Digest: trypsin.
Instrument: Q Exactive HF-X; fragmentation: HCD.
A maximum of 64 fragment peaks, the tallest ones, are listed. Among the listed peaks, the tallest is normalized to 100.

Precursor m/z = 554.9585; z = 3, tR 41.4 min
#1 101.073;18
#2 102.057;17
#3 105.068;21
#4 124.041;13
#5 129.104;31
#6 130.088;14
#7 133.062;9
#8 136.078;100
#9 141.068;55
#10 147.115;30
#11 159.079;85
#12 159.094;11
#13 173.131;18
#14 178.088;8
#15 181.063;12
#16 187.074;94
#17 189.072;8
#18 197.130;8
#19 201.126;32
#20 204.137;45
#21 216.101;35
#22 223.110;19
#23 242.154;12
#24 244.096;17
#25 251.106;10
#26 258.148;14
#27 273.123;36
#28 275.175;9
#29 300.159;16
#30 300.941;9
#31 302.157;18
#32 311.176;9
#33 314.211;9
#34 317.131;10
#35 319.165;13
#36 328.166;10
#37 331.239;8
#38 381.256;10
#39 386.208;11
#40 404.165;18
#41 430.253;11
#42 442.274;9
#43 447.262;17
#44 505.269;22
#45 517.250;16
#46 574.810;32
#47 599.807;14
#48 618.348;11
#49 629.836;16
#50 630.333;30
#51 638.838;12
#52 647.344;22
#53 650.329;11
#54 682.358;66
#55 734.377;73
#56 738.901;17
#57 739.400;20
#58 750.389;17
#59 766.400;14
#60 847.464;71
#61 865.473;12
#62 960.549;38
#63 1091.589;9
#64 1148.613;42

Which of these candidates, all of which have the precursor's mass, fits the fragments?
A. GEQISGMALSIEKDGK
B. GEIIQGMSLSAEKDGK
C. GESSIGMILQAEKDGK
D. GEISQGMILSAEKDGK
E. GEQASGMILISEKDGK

Final answer: D, GEISQGMILSAEKDGK. Matched fragment ions of the b and y series: 10 for A, 11 for B, 7 for C, 16 for D and 6 for E.

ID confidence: very strong
Peak labels: [(147.115, "y1"), (204.137, "y2"), (319.165, "y3"), (447.262, "y4"), (647.344, "y6"), (734.377, "y7"), (847.464, "y8"), (960.549, "y9"), (1091.589, "y10"), (1148.613, "y11"), (574.810, "y11(2+)"), (638.838, "y12(2+)"), (682.358, "y13(2+)"), (738.901, "y14(2+)"), (187.074, "b2"), (300.159, "b3"), (129.104, "y1-H2O"), (130.088, "y1-NH3"), (629.836, "y12-H2O(2+)"), (630.333, "y12-NH3(2+)"), (159.079, "a2"), (173.131, "internal-IS-CO"), (189.072, "internal-GM"), (201.126, "internal-IS"), (216.101, "internal-SQ"), (258.148, "internal-EK"), (273.123, "internal-SQG"), (302.157, "internal-GMI"), (314.211, "internal-ILS"), (317.131, "internal-QGM"), (386.208, "internal-ISQG"), (404.165, "internal-SQGM"), (101.073, "Q immonium"), (102.057, "E immonium"), (739.400, "y14(2+)+i")]